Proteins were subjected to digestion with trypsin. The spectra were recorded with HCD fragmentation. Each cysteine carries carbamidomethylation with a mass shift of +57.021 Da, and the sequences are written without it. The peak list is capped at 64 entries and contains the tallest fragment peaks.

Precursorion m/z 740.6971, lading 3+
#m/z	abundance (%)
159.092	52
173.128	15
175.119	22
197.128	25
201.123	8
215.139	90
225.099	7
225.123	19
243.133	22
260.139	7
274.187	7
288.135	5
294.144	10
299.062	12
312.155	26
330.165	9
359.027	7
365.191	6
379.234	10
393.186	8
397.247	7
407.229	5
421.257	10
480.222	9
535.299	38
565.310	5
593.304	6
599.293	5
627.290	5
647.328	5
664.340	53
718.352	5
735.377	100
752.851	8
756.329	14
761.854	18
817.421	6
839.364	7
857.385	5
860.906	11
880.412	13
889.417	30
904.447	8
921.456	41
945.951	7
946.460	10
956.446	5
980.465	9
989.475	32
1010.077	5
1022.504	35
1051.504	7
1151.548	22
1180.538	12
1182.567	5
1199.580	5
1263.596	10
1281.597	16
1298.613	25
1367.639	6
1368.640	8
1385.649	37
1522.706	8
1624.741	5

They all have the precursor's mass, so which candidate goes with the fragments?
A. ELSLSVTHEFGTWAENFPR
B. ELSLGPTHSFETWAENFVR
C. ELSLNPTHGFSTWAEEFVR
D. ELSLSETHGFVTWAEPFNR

Pick B, ELSLGPTHSFETWAENFVR. Totals of matched b and y ions: 6 for A, 19 for B, 8 for C and 6 for D.

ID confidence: confident
Explained peaks:
159.092 → imm W
173.128 → int(LS-CO)
175.119 → y1
201.123 → int(LS)
215.139 → a2
225.099 → int(HS)
225.123 → b2-H2O
243.133 → b2
260.139 → int(TW-CO)
274.187 → y2
288.135 → int(TW)
312.155 → b3-H2O
330.165 → b3
393.186 → int(GPTH)
421.257 → y3
535.299 → y4
664.340 → y5
718.352 → y6-NH3
735.377 → y6
752.851 → y12-H2O^2
761.854 → y12^2
817.421 → b8-H2O
860.906 → y14^2
880.412 → y15-H2O^2
889.417 → y15^2
904.447 → b9-H2O
921.456 → y7
945.951 → y16^2
946.460 → y16^2 isotope
980.465 → y17-H2O^2
989.475 → y17^2
1022.504 → y8
1151.548 → y9
1298.613 → y10
1367.639 → y11-H2O
1368.640 → y11-H2O isotope
1385.649 → y11
1522.706 → y12